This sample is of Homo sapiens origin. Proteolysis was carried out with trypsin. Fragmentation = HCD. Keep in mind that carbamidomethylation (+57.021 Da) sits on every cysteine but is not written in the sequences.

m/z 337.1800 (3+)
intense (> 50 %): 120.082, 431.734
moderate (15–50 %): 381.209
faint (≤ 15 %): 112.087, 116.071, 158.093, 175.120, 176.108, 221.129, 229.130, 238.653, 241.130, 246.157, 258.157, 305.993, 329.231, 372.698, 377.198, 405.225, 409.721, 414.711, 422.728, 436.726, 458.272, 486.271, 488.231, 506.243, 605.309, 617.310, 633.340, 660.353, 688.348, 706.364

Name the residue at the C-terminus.
R (arginine).

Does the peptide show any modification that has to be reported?
None to report.

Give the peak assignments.
175.120 = y(1) +R, 246.157 = y(2) +A, 377.198 = y(3) +M, 506.243 = y(4) +E, 605.309 = y(5) +V, 381.209 = y(6)++ +R, 431.734 = y(7)++ +T, 405.225 = b(3) +FTR, 633.340 = b(5) +VE, 158.093 = y(1)-NH3, 229.130 = y(2)-NH3, 488.231 = y(4)-H2O, 372.698 = y(6)-NH3++, 422.728 = y(7)-H2O++, 221.129 = a(2), 258.157 = int. TR, 486.271 = int. TRVE, 112.087 = immonium R-NH3, 120.082 = immonium F

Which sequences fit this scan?
- FTRVEMAR	high

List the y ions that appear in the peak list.
y1, y2, y3, y4, y5, y6 and y7.

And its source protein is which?
C-Jun-amino-terminal kinase-interacting protein 3 (MAPK8IP3, Q9UPT6), residues 523 to 530 (not unique: other genes encoding it, 1).